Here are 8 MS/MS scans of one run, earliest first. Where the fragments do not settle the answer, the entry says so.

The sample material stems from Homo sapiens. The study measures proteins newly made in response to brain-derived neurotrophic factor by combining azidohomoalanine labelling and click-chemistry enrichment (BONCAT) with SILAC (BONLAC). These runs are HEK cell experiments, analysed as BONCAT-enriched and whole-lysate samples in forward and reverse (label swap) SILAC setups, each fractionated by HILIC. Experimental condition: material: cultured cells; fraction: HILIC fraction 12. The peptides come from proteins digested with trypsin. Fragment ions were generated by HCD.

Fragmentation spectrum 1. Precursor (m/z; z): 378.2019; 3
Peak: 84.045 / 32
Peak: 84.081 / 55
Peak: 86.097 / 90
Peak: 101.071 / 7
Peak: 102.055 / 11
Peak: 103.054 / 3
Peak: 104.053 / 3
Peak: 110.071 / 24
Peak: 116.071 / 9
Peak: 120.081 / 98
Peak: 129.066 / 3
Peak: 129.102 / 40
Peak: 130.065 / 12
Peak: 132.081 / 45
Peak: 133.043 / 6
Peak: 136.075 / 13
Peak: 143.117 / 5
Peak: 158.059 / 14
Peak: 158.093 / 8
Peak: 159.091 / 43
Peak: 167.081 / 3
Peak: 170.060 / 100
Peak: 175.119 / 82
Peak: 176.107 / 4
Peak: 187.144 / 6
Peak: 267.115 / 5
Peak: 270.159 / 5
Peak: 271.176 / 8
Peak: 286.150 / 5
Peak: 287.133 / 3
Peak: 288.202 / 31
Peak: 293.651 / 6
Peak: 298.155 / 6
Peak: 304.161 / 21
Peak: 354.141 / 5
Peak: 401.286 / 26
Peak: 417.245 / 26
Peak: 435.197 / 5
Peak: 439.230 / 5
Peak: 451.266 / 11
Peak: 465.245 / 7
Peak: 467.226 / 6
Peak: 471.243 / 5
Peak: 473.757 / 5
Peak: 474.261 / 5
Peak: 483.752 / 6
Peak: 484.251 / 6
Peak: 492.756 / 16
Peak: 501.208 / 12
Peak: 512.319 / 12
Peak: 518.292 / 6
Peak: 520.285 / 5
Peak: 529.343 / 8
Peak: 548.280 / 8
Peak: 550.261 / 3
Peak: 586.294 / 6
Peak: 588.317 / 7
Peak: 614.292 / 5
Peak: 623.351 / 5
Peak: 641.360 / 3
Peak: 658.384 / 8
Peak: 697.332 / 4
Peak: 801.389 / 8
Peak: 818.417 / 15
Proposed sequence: WKC[Carbamidomethyl]EQLIR
Est. probability: 0.99
Calculated mass: 1131.5859 Da; Protein: DNA replication complex GINS protein PSF1 (GINS1, Q14691)
Fragment matches: imm. L/I = 86.097; y1 = 175.119; imm. K-NH3 = 84.081; imm. W = 159.091; imm. E-H2O = 84.045; y2 = 288.202; y3 = 401.286; y6 = 818.417; y4-NH3 = 512.319; imm. E = 102.055; y2-NH3 = 271.176; b2^2 = 158.093; y5 = 658.384; y6-NH3 = 801.389; y4 = 529.343; imm. Q = 101.071; y7-NH3^2 = 465.245; b2-NH3 = 298.155; imm. C(cam) = 133.043; y7^2+i = 474.261; y7^2 = 473.757; y5-NH3 = 641.360

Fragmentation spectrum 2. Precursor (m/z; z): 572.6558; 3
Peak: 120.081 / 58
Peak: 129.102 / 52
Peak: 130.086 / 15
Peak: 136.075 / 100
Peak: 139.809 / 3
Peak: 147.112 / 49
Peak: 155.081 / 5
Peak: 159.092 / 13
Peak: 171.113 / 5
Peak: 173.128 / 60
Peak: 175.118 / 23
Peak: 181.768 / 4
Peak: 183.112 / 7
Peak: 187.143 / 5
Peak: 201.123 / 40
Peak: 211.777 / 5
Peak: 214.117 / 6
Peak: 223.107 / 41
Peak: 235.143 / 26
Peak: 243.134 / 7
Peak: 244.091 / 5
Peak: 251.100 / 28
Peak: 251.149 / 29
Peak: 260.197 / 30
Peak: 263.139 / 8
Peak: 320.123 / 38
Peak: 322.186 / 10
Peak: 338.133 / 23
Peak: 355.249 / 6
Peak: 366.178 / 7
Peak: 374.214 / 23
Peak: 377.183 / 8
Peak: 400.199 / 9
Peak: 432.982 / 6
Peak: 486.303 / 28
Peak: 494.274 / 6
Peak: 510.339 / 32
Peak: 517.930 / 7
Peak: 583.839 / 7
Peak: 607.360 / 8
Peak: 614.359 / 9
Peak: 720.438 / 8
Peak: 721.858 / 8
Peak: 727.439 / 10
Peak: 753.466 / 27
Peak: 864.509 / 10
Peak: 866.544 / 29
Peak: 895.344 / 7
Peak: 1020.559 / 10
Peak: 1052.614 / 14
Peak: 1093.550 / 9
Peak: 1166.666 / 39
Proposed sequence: ISSYVNWIKDHLIK
Est. probability: 0.99
Calculated mass: 1714.9406 Da; Protein: E3 ubiquitin-protein ligase UBR4 (UBR4, Q5T4S7)
Fragment matches: imm. Y = 136.075; a2 = 173.128; y1-H2O = 129.102; y1 = 147.112; internal SY-CO = 223.107; b2 = 201.123; y9 = 1166.666; internal SSY-H2O = 320.123; y4 = 510.339; y2 = 260.197; internal HL = 251.149; y7 = 866.544; internal SY = 251.100; y6 = 753.466; internal YV-CO = 235.143; internal SSY = 338.133; y1-NH3 = 130.086; y8 = 1052.614; imm. W = 159.092; internal VNW = 400.199; internal YV = 263.139; y5-H2O = 607.360; internal YVN = 377.183; internal DHL = 366.178; b2-H2O = 183.112; y9^2 = 583.839; internal IKDH = 494.274; internal VN = 214.117; y3^2 = 187.143

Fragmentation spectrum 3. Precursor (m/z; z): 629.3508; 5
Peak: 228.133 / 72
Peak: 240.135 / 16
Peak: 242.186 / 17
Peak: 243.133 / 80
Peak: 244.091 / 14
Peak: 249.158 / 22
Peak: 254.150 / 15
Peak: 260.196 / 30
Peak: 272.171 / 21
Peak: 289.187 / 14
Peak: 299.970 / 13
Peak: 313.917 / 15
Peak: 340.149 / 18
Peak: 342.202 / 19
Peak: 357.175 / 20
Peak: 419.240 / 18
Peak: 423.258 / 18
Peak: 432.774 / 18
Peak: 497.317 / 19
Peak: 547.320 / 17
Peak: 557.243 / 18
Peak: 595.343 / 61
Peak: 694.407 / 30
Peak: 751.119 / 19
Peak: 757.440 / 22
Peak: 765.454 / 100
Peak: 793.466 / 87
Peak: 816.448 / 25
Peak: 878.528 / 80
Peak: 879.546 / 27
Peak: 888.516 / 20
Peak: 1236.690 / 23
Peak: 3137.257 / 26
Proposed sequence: [Carbamyl]-ALEVIKPAHILQEKEEQHQLAVTAYLK
Est. probability: 0.90
Calculated mass: 3141.7186 Da; Protein: Eukaryotic translation initiation factor 3 subunit A (EIF3A, Q14152)
Fragment matches: y7 = 765.454; internal LE = 243.133; y8 = 878.528; b2 = 228.133; y5 = 595.343; y6 = 694.407; y2 = 260.196; b3 = 357.175; internal LEV = 342.202; y3 = 423.258; internal PAHI = 419.240; y2-H2O = 242.186

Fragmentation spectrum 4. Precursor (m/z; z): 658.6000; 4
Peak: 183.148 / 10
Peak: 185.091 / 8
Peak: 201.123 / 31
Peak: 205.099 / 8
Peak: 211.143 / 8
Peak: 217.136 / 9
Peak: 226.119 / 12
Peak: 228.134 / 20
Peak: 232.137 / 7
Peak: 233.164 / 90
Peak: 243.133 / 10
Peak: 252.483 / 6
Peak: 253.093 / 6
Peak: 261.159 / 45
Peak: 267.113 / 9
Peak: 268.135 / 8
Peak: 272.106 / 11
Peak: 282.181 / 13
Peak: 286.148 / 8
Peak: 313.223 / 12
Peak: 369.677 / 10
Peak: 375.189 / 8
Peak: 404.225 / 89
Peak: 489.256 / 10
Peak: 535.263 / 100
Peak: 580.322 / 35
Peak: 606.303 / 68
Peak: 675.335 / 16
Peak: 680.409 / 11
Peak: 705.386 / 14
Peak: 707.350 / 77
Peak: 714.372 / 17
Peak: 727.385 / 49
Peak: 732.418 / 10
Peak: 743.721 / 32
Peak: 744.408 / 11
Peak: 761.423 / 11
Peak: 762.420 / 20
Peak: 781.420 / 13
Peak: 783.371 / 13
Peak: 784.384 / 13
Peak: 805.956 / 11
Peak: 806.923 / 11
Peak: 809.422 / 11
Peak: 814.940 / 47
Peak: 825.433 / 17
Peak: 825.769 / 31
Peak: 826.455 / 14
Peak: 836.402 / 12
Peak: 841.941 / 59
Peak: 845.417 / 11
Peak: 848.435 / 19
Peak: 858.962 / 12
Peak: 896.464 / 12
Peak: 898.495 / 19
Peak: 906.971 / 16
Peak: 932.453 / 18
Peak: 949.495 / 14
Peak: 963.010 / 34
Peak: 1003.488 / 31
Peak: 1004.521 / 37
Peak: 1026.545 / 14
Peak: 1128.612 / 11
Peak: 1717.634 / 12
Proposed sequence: ASMLDITRDPLREIALETAMTQR
Est. probability: 0.90
Calculated mass: 2630.3520 Da; Protein: Tyrosine-protein phosphatase non-receptor type 13 (PTPN13, Q12923)
Fragment matches: y4 = 535.263; y3 = 404.225; y6 = 707.350; y5 = 606.303; b15^2 = 841.941; y14^2 = 814.940; b18-H2O^2 = 1004.521; b17^2 = 963.010; y19^3 = 743.721; b9 = 1003.488; b16^2 = 898.495; y8-NH3 = 932.453; y18^3 = 705.386; y20^3 = 781.420; y7 = 836.402; internal PLREIA = 680.409; b3-H2O = 272.106; internal PL-CO = 183.148; internal EI = 243.133; internal PL = 211.143; y2-NH3 = 286.148; y4^2 = 268.135

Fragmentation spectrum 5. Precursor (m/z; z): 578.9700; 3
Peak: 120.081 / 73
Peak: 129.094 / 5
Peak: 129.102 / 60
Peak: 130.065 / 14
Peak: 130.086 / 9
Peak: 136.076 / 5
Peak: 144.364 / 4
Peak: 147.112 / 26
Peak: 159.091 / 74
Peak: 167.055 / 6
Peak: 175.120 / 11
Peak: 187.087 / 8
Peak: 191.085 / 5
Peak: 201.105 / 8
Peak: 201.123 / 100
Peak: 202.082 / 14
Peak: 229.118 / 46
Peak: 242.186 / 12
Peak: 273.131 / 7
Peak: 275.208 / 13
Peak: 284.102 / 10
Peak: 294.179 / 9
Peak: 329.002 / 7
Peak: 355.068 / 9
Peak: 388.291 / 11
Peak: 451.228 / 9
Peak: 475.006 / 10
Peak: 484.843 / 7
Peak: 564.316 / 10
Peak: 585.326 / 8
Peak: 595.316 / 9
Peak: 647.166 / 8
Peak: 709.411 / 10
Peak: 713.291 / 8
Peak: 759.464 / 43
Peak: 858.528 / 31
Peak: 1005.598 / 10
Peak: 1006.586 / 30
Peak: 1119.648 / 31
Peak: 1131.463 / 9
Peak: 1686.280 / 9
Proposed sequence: VESNWNFVEELLKK
Est. probability: 0.90
Calculated mass: 1733.8988 Da; Protein: Protein MMS22-like (MMS22L, Q6ZRQ5)
Fragment matches: a2 = 201.123; imm. W = 159.091; imm. F = 120.081; y1-H2O = 129.102; b2 = 229.118; y6 = 759.464; y7 = 858.528; y9 = 1119.648; y1 = 147.112; internal SN = 202.082; y2 = 275.208; internal LK = 242.186; y3 = 388.291; y8 = 1005.598; y1-NH3 = 130.086; b6-NH3 = 713.291

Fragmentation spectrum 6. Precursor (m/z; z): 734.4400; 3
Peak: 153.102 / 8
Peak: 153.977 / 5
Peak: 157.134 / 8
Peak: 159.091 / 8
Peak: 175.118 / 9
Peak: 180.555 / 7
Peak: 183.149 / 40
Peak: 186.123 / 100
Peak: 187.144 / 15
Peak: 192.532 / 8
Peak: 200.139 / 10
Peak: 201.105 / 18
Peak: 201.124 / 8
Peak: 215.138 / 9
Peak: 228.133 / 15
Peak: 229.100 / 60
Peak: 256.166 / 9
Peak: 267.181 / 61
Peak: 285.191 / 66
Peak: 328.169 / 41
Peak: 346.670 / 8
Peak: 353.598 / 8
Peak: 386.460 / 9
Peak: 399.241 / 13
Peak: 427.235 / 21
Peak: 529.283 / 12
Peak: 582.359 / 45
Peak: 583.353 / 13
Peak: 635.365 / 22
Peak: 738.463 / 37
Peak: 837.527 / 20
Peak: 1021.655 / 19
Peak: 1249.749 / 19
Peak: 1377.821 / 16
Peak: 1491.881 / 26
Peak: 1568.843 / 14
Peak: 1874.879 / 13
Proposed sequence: GKVPMVVLQDILAVRPPQIK
Est. probability: 0.90
Calculated mass: 2200.3130 Da; Protein: Chromatin assembly factor 1 subunit A (CHAF1A, Q13111)
Fragment matches: b2 = 186.123; b3 = 285.191; b3-H2O = 267.181; internal PM = 229.100; y5 = 582.359; internal VPM = 328.169; y6 = 738.463; internal VPMV = 427.235; y7 = 837.527; y11 = 1249.749; y9 = 1021.655; internal PM-CO = 201.105; y12 = 1377.821

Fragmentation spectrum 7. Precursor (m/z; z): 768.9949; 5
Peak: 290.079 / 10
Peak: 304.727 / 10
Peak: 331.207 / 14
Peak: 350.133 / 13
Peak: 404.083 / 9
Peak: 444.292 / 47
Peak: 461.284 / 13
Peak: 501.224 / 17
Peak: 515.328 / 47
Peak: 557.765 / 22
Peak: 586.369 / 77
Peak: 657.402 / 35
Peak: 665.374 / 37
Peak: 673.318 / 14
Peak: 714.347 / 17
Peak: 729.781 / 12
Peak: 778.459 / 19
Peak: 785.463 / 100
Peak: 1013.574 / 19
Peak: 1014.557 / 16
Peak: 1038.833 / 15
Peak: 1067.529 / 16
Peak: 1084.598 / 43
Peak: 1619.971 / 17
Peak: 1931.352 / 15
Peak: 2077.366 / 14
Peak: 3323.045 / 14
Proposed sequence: PLHLGFLC[Carbamidomethyl]EYDALPGIGHAC[Carbamidomethyl]GHNLIAEVGAAAALGVR at M+1
Est. probability: 0.80
Other contenders: PLHLGFLC[Carbamidomethyl]EYDALPGIGHAC[Carbamidomethyl]GHN[Deamidated]LIAEVGAAAALGVR [0.05]
Protein: Xaa-Arg dipeptidase (PM20D2, Q8IYS1)
Fragment matches (best match): y9 = 785.463; y6 = 586.369; y4 = 444.292; y5 = 515.328; y12 = 1084.598; b6 = 665.374; y7 = 657.402; y11 = 1013.574; b7 = 778.459; b9 = 1067.529; y3 = 331.207; b11^2 = 673.318; b4 = 461.284; internal YDA = 350.133; internal C[Carbamidomethyl]E = 290.079

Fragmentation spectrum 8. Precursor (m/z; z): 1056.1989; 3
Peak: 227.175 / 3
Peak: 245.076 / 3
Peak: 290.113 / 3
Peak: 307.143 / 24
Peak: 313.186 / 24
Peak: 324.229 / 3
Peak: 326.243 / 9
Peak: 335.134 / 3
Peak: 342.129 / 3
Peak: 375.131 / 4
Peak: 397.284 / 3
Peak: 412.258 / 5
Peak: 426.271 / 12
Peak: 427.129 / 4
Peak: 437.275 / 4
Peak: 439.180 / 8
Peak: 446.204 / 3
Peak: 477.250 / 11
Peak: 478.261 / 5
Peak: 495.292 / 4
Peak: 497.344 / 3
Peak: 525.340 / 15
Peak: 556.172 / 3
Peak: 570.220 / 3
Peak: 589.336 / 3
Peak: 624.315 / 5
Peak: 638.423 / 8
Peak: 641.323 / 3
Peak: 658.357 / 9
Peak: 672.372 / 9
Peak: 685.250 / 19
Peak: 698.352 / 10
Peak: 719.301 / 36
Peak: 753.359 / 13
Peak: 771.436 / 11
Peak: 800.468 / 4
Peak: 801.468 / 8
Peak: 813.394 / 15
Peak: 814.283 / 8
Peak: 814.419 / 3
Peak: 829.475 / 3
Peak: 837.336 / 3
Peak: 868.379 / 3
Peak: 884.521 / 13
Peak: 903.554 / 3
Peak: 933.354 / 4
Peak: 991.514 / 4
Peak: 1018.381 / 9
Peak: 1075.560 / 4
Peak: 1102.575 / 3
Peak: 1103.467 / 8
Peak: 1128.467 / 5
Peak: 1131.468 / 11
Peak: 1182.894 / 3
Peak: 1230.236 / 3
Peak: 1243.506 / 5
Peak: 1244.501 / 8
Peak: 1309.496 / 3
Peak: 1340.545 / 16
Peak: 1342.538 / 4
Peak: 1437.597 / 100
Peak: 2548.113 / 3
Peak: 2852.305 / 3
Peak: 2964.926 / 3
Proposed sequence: AQILVLTYPLIGNYGIPPDEMDEFGLC[Carbamidomethyl]K
Est. probability: 0.90
Calculated mass: 3165.5766 Da; Protein: Multifunctional protein CAD (CAD, P27708)
Fragment matches: y12 = 1437.597; y12^2 = 719.301; b3 = 313.186; y2 = 307.143; internal PPDEMD = 685.250; y11 = 1340.545; b5 = 525.340; b8-H2O = 884.521; y6 = 753.359; b4 = 426.271; y4 = 477.250; internal PLIGNY = 658.357; internal ILV = 326.243; internal PPDE = 439.180; b6 = 638.423; y10 = 1243.506; y9 = 1128.467; y5 = 624.315; internal PLIGN = 495.292; internal IL = 227.175; internal PLI = 324.229; internal GNY = 335.134; internal DE = 245.076; y7 = 868.379; internal PDE = 342.129; internal PPDEM = 570.220; a5 = 497.344; y2-NH3 = 290.113